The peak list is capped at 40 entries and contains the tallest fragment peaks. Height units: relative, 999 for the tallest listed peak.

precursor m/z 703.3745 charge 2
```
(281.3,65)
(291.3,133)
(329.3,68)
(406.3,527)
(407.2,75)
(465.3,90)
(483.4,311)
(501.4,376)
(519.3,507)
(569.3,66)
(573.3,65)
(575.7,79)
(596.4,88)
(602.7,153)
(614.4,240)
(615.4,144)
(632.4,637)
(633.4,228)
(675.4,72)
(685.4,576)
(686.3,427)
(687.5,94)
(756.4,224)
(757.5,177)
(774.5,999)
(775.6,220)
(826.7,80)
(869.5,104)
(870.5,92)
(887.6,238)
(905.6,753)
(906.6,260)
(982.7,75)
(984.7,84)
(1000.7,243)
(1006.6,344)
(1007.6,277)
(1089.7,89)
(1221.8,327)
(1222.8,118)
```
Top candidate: ALNTTMAALLDGSK (99%)
Modifications: none | Elemental formula: C59H104N16O21S | Mass error: +4.4 ppm | Explained intensity: 80% | Bond coverage: 7 of 13 | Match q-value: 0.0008 | Stretches of unproven order: A1-L2, N3-T4, A7-L9, G12-K14
Assigned peaks: b3-H2O 281.3, y3 291.3, y4 406.3, y4 iso1 407.2, b5-H2O 483.4, b5 501.4, y5 519.3, b6-H2O or y6-H2O 614.4, b6 or y6 632.4, a7 675.4, b7-H2O 685.4, b8-H2O 756.4, y8 774.5, y8 iso1 775.6, b9-H2O 869.5, b9 887.6, y9 905.6, y9 iso1 906.6, b10-H2O 982.7, b10 1000.7, y10 1006.6, y10 iso1 1007.6, y11-H2O 1089.7, y12 1221.8, y12 iso1 1222.8

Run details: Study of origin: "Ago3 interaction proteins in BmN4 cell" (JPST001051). Species sampled: Bombyx mori. Protein digestion was performed with trypsin. MS/MS on LTQ Orbitrap Velos, fragmentation by CID. Fragments were measured at unit resolution, so match them within 0.5 m/z.